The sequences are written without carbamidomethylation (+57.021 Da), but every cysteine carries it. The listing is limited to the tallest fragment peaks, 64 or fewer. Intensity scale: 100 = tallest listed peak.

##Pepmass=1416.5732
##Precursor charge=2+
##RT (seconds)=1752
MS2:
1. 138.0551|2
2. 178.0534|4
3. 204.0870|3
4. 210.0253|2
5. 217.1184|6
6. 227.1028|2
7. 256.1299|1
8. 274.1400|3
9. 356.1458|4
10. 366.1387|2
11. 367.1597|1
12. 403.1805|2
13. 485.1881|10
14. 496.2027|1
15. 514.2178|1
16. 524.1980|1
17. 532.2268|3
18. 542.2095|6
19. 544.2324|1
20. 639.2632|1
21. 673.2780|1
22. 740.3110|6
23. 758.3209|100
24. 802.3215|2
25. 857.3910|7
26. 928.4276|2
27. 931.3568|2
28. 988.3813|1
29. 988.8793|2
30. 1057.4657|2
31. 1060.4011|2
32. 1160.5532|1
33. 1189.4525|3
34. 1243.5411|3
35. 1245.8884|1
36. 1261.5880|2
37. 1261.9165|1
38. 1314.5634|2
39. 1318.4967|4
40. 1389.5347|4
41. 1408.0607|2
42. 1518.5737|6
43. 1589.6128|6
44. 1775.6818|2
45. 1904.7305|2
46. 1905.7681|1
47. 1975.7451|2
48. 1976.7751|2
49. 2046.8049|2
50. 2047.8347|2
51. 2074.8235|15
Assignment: REEEEEEEEEAEAGEEAVPEEEGPT
Confidence: firm
Lower-ranked matches: none in contention
Formula: C113H170N28O57
Error: +1.9 ppm
Backbone bonds with an ion: 18 of 24
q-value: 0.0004
Protein match: Chromogranin-A (CHGA, P10645)
Position in protein: 227-251
Precursor neutral mass: 2831.132 Da
Stretches of unproven order: R1-E4, G14-E15, P19-E20, P24-T25
Annotated peaks: 758.32 [y7] | 2074.82 [b18] | 485.19 [int. PEEE] | 857.39 [y8] | 740.31 [y7-H2O] | 542.21 [int. PEEEG] | 217.12 [y2] | 1518.57 [b12] | 1589.61 [b13] | 356.15 [int. PEE] | 1389.53 [b11] | 1318.50 [b10] | 1189.45 [b9] | 274.14 [y3] | 1243.54 [y12] | 532.23 [y5] | 1314.56 [y13] | 1775.68 [b15] | 1060.40 [b8] | 227.10 [int. PE] | 988.88 [b17^2 isotope] | 1975.75 [b17] | 403.18 [y4] | 928.43 [y9] | 1408.06 [precursor-NH3^2] | 1057.47 [y10] | 931.36 [b7] | 1904.73 [b16] | 802.32 [b6] | 988.38 [b17^2] | 514.22 [y5-H2O] | 639.26 [int. PEEEGP] | 673.28 [b5] | 256.13 [y3-H2O] | 544.23 [b4]

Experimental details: The sample analysed here came from Homo sapiens. Sample conditions: genotype: wild type. Proteins were cut into peptides with trypsin. The spectra were recorded on Orbitrap Exploris 480.